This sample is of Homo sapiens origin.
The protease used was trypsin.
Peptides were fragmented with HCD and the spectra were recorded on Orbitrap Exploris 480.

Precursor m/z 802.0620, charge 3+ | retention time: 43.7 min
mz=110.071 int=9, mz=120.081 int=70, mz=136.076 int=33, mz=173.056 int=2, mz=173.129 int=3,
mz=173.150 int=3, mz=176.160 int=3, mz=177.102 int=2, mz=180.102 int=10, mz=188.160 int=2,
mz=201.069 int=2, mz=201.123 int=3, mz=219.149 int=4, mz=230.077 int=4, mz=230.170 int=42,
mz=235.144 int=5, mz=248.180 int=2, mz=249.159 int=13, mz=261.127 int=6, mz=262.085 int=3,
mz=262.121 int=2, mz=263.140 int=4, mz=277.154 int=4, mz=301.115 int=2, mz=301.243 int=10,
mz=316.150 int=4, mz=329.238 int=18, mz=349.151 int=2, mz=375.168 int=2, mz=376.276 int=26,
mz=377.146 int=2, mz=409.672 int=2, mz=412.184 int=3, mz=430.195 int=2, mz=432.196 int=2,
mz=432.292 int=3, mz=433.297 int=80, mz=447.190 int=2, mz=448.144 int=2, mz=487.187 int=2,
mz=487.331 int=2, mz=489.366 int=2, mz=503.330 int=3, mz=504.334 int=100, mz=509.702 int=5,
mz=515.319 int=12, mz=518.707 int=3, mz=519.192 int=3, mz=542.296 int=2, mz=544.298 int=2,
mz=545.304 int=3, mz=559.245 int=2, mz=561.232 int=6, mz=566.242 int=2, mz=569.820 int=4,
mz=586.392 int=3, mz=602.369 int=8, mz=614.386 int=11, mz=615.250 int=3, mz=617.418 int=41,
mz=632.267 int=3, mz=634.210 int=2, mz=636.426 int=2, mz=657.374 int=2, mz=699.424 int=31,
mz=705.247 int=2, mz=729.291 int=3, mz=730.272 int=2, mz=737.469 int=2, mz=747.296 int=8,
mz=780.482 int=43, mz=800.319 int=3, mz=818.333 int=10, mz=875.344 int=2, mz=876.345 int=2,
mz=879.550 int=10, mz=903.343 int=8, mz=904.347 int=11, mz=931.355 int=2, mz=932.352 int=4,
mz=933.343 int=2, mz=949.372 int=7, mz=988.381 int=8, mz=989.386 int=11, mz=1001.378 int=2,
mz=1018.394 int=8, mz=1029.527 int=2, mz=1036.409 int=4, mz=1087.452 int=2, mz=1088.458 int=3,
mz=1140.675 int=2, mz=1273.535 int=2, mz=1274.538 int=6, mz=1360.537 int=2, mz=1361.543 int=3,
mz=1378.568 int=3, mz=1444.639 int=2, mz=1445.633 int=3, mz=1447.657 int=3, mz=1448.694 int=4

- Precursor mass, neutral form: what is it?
  Subtract 1.00728 from the m/z and multiply the result by 3: 2403.164 Da.

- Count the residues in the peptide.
  The peptide has 21 residues.

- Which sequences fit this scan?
    IM[Oxidation]NGEADAMSLDGGFVYIAGK[TMT6plex] (confidence 0.99)

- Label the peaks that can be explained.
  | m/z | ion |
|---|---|
| 120.081 | F immonium |
| 136.076 | Y immonium |
| 173.056 | int(DG) |
| 173.129 | int(SL-CO) |
| 201.123 | int(SL) |
| 230.077 | int(DGG) |
| 230.170 | whole tag |
| 235.144 | int(VY-CO) |
| 249.159 | int(YI-CO) |
| 261.127 | b2 |
| 262.085 | int(M[Oxidation]N) |
| 262.121 | int(GGF) |
| 263.140 | int(VY) |
| 277.154 | int(YI) |
| 301.115 | int(NGE) |
| 316.150 | int(SLD) |
| 375.168 | b3 |
| 376.276 | y1 |
| 377.146 | int(DGGF) |
| 432.196 | b4 |
| 433.297 | y2 |
| 447.190 | int(MSLD) |
| 504.334 | y3 |
| 561.232 | b5 |
| 615.250 | b6-NH3 |
| 617.418 | y4 |
| 632.267 | b6 |
| 729.291 | b7-H2O |
| 730.272 | b7-NH3 |
| 747.296 | b7 |
| 780.482 | y5 |
| 800.319 | b8-H2O |
| 818.333 | b8 |
| 879.550 | y6 |
| 931.355 | b9-H2O |
| 932.352 | b9-NH3 |
| 949.372 | b9 |
| 1018.394 | b10-H2O |
| 1036.409 | b10 |
| 1360.537 | b14-H2O |
| 1361.543 | b14-NH3 |
| 1378.568 | b14 |

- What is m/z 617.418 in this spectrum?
  mz=617.418; ion=y4; description=the last 4 residues (IAGK), charge 1+